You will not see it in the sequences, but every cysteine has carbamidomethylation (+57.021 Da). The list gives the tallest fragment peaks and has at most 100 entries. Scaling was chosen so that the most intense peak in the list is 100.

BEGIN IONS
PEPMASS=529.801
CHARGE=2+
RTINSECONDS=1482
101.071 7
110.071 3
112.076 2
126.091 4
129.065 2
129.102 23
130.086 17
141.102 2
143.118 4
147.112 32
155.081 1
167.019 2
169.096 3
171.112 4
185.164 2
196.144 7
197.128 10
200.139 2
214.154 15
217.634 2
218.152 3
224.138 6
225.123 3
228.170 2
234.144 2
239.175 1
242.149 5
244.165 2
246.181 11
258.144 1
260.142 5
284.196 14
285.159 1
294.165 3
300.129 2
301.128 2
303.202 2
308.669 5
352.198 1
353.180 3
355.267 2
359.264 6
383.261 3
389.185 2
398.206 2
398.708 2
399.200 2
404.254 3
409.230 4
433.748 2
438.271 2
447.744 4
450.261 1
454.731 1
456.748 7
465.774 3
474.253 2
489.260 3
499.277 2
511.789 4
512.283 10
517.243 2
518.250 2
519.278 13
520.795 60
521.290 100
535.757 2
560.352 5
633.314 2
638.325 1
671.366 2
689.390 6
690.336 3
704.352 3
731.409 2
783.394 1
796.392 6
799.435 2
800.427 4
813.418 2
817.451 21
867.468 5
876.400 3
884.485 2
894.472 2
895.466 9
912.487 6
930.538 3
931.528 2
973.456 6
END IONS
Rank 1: QLQERTGVK (almost certain, 99%)
Mods: none
Formula: C44H79N15O15
Calculated monoisotopic mass: 1057.5880 Da
Share of listed intensity explained: 67%
Backbone bonds with an ion: 8 of 8
Protein: Far upstream element-binding protein 3 (FUBP3, Q96I24)
Location: 187-195
Protein's organism: Homo sapiens
Residues the ladder does not order: none
Ion assignments:
m/z 101.071: a1
m/z 129.102: y1-H2O
m/z 130.086: y1-NH3
m/z 147.112: y1
m/z 214.154: a2
m/z 224.138: b2-H2O
m/z 225.123: b2-NH3
m/z 228.170: y2-H2O
m/z 242.149: b2
m/z 246.181: y2
m/z 258.144: TGV internal
m/z 303.202: y3
m/z 352.198: b3-H2O
m/z 353.180: b3-NH3
m/z 398.206: b7-H2O++
m/z 404.254: y4
m/z 409.230: y7++
m/z 447.744: b8-H2O++
m/z 456.748: b8++
m/z 465.774: y8++
m/z 520.795: p-H2O++
m/z 521.290: p-NH3++
m/z 560.352: y5
m/z 638.325: b5-NH3
m/z 689.390: y6
m/z 796.392: b7-NH3
m/z 799.435: y7-H2O
m/z 800.427: y7-NH3
m/z 813.418: b7
m/z 817.451: y7
m/z 894.472: b8-H2O
m/z 895.466: b8-NH3
m/z 912.487: b8
m/z 930.538: y8
Probably mixed in: RHPAGPPGEAQEGSAK, 3+, precursor 530.27. Ions: b2 294.165, b5 519.278, y7 690.336, y9 876.400, y10 973.456

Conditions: Taxon: Homo sapiens. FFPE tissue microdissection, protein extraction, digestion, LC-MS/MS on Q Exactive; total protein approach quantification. Sample conditions: material: colorectal tissue, microdissected cells (FFPE); clinical group: adenoma. The proteins underwent trypsin digestion. Tandem mass spectra were obtained by HCD.